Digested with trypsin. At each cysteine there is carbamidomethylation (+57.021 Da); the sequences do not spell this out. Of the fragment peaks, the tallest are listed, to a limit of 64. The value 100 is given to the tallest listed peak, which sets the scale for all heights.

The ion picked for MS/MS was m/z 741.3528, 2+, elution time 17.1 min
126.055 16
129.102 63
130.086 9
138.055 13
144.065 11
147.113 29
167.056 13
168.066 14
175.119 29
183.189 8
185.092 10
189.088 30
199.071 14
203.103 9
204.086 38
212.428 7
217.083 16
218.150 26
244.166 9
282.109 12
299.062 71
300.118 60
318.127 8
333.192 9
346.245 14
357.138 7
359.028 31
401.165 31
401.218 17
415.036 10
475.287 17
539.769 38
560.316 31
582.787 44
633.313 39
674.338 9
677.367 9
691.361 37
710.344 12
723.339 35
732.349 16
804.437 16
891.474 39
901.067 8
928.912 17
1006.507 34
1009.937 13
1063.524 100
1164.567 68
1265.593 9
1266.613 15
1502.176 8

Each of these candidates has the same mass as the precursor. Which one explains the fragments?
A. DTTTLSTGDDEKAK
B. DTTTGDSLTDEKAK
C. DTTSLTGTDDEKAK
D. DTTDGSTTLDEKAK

Answer: B (DTTTGDSLTDEKAK). Ion types: b and y; matched: 10 for A, 14 for B, 9 for C and 10 for D.

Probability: 99%
Fragment ions: 129.102 (y1-H2O+); 130.086 (y1-NH3+); 147.113 (y1+); 185.092 (int. TT-H2O); 189.088 (a2+); 199.071 (b2-H2O+); 203.103 (int. TT); 217.083 (b2+); 218.150 (y2+); 300.118 (b3-H2O+); 318.127 (b3+); 346.245 (y3+); 401.165 (b4-H2O+); 475.287 (y4+); 582.787 (y11++); 633.313 (y12++); 674.338 (y6-NH3+); 691.361 (y6+); 732.349 (precursor-H2O++); 804.437 (y7+); 891.474 (y8+); 1006.507 (y9+); 1063.524 (y10+); 1164.567 (y11+)